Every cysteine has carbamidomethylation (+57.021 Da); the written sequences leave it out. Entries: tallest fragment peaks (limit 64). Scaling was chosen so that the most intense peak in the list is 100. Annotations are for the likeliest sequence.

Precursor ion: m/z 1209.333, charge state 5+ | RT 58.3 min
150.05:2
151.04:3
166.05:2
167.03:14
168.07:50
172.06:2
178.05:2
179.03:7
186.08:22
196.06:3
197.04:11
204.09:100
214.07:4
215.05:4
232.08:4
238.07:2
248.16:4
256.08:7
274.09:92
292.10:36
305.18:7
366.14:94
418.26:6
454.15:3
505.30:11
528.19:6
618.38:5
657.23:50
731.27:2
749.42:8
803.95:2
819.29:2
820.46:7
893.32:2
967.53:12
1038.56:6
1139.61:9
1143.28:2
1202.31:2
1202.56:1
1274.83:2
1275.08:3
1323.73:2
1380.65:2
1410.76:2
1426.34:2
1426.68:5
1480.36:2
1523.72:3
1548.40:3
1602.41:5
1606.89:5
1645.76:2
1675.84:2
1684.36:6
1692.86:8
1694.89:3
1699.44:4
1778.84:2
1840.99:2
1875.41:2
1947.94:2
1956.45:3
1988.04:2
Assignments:
| m/z | ion |
|---|---|
| 204.09 | HexNAc oxonium |
| 366.14 | HexHexNAc oxonium |
| 274.09 | NeuAc-H2O oxonium |
| 168.07 | HexNAc-2H2O oxonium |
| 657.23 | HexHexNAcNeuAc oxonium |
| 292.10 | NeuAc oxonium |
| 186.08 | HexNAc-H2O oxonium |
| 967.53 | y9 |
| 505.30 | y5 |
| 1139.61 | y11 |
| 749.42 | y7 |
| 1692.86 | Y1^2 |
| 820.46 | y8 |
| 305.18 | y3 |
| 528.19 | Hex2HexNAc oxonium |
| 1038.56 | y10 |
| 418.26 | y4 |
| 1606.89 | y16 |
| 618.38 | y6 |
| 248.16 | y2 |
| 1956.45 | Y4^2 |
| 1410.76 | y14 |
| 803.95 | y16^2 |
| 1323.73 | y13 |
| 1840.99 | y18 |
| 1988.04 | y19 |
| 1875.41 | Y3^2 |
Ranking:
1) QLAHQSN[+2861.0001]STNIFFSPVSIATAFAMLSLGTK (confidence 0.90)
Modified residues: an N-glycan of composition HexNAc5Hex6NeuAc3 on N7
Formula: C252H401N45O122S
Calculated monoisotopic mass: 6041.6278 Da
Explained intensity: 82%
Bonds covered: 15 of 29
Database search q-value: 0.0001
Precursor neutral mass: 6041.629 Da
Order taken from the database: Q1-I11, F13-S14, P15-V16, I18-A19, T29-K30

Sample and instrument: Sample details: material: plasma. The digestion used trypsin. Fragmentation was carried out by HCD.